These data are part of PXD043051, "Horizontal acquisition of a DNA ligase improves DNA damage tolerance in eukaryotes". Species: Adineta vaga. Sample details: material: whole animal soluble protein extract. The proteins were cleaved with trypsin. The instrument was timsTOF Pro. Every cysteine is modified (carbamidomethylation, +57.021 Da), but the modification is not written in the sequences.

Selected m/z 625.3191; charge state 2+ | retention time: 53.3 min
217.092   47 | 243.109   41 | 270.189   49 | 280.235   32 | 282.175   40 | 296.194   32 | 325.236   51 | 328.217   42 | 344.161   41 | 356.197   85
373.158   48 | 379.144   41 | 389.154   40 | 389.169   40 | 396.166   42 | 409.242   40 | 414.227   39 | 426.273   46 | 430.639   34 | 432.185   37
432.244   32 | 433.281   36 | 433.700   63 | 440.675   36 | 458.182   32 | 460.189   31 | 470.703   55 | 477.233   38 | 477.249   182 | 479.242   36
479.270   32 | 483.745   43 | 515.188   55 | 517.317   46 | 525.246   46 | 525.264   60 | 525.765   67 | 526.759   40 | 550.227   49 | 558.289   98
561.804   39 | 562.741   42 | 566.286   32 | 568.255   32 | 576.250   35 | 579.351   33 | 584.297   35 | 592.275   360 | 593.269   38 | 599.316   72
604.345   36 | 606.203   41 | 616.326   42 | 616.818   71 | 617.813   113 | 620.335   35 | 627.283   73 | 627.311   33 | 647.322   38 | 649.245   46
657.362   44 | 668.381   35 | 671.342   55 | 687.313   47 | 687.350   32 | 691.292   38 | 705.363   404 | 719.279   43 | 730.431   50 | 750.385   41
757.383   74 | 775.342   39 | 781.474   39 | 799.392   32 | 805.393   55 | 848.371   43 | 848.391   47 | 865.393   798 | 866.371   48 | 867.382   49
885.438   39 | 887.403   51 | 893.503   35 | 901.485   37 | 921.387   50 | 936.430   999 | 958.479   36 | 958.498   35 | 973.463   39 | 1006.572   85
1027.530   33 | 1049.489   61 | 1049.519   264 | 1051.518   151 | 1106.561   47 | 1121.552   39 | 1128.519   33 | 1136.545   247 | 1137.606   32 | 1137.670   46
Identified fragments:
477.25 → y4
592.28 → y5 +D
705.36 → y6 +I
865.39 → y7 +C
936.43 → y8 +A
1049.52 → y9 +I
525.26 → y9(2+)
1136.55 → y10 +S
687.35 → y6-18
848.37 → y7-17
296.19 → b3-18
460.19 → int(ACID)
525.77 → y9(2+) isotope
Sequence: LSIACIDCGLK [tentative, 50%] or ISIACIDCGLK [tentative, 50%]
The I/L forms fit the peaks equally well.
Precursor neutral mass: 1248.624 Da